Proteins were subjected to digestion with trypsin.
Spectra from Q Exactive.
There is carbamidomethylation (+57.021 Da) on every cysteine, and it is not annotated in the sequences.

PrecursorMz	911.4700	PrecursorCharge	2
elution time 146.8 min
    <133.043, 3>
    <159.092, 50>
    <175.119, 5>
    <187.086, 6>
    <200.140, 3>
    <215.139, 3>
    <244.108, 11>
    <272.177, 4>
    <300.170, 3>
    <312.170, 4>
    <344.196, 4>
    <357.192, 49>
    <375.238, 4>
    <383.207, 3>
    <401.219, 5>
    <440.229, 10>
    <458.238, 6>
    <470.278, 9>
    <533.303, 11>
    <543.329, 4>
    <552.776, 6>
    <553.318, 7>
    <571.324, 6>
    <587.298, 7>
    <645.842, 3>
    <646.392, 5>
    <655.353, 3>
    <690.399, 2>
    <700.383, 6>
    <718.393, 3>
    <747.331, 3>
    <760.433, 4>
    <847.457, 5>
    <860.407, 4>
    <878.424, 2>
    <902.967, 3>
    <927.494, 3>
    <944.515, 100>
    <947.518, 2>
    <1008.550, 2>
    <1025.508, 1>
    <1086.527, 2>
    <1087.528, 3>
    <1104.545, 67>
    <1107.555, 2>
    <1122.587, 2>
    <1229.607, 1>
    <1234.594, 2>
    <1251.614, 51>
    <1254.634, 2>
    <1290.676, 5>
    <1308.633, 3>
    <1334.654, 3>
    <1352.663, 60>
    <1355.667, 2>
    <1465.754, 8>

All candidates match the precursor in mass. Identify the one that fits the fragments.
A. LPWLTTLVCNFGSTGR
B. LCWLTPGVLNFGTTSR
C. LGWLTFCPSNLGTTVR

Answer: C

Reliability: 0.99
Annotated peaks:
m/z 944.515: y9
m/z 1104.545: y10
m/z 1352.663: y12
m/z 1251.614: y11
m/z 159.092: immonium W
m/z 357.192: b3
m/z 533.303: y5
m/z 244.108: internal-GW
m/z 470.278: b4
m/z 1465.754: y13
m/z 553.318: b5-H2O
m/z 552.776: y10^2+
m/z 700.383: b6-H2O
m/z 458.238: internal-GWLT
m/z 571.324: b5
m/z 175.119: y1
m/z 401.219: internal-WLT
m/z 847.457: y8
m/z 646.392: y6
m/z 272.177: internal-WL-CO
m/z 543.329: a5
m/z 760.433: y7
m/z 375.238: y3
m/z 860.407: b7-H2O
m/z 215.139: internal-LT
m/z 718.393: b6
m/z 1087.528: y10-NH3
m/z 383.207: internal-WLT-H2O
m/z 927.494: y9-NH3
m/z 300.170: internal-WL
m/z 902.967: parent-NH3^2+
m/z 1334.654: y12-H2O
m/z 133.043: immonium C(cam)
m/z 1234.594: y11-NH3
m/z 1086.527: y10-H2O
m/z 878.424: b7
m/z 690.399: a6